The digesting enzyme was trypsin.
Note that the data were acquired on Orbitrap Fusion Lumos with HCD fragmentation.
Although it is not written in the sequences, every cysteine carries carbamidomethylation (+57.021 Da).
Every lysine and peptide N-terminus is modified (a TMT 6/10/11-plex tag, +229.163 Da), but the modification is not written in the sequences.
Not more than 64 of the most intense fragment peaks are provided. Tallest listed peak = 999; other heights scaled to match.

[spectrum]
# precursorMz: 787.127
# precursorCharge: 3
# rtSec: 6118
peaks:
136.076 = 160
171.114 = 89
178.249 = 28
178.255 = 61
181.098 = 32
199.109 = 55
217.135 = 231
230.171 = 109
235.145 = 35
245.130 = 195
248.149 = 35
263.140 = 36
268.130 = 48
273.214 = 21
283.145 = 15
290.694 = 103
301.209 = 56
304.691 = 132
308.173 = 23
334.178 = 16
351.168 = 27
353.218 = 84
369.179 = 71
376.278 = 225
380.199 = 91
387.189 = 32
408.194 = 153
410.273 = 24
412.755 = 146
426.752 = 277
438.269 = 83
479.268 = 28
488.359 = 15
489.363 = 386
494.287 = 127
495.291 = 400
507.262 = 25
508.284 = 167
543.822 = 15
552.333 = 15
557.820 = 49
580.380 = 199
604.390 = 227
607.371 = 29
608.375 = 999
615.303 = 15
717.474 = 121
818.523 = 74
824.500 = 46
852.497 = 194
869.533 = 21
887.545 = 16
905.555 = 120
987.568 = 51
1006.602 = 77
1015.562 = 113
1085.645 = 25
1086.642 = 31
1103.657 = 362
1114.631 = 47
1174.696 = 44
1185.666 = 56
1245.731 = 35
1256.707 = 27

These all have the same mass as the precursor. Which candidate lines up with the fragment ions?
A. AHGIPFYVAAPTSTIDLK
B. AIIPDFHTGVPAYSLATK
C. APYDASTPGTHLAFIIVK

A = AHGIPFYVAAPTSTIDLK. b and y ions matched to peaks: 26 for A, 2 for B and 2 for C.

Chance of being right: 0.99
Matched peaks:
* 136.076 = imm Y
* 171.114 = internal-GI
* 181.098 = internal-PT-H2O
* 199.109 = internal-PT
* 217.135 = internal-PF-CO
* 230.171 = cleaved tag
* 235.145 = internal-YV-CO
* 245.130 = internal-PF
* 248.149 = b3(2+)
* 263.140 = internal-YV
* 273.214 = a1
* 301.209 = b1
* 304.691 = b4(2+)
* 308.173 = internal-HGI
* 334.178 = internal-YVA
* 353.218 = b5(2+)
* 376.278 = y1
* 387.189 = internal-PTST
* 408.194 = internal-PFY
* 410.273 = a2
* 426.752 = b6(2+)
* 438.269 = b2
* 489.363 = y2
* 495.291 = b3
* 507.262 = internal-PFYV
* 508.284 = b7(2+)
* 543.822 = y8-NH3(2+)
* 552.333 = y8(2+)
* 557.820 = b8(2+)
* 580.380 = a4
* 604.390 = y3
* 608.375 = b4
* 615.303 = internal-PTSTID
* 717.474 = y4
* 818.523 = y5
* 824.500 = a6
* 852.497 = b6
* 887.545 = y6-H2O
* 905.555 = y6
* 987.568 = a7
* 1006.602 = y7
* 1015.562 = b7
* 1085.645 = y8-H2O
* 1086.642 = a8
* 1103.657 = y8
* 1114.631 = b8
* 1174.696 = y9
* 1185.666 = b9
* 1245.731 = y10
* 1256.707 = b10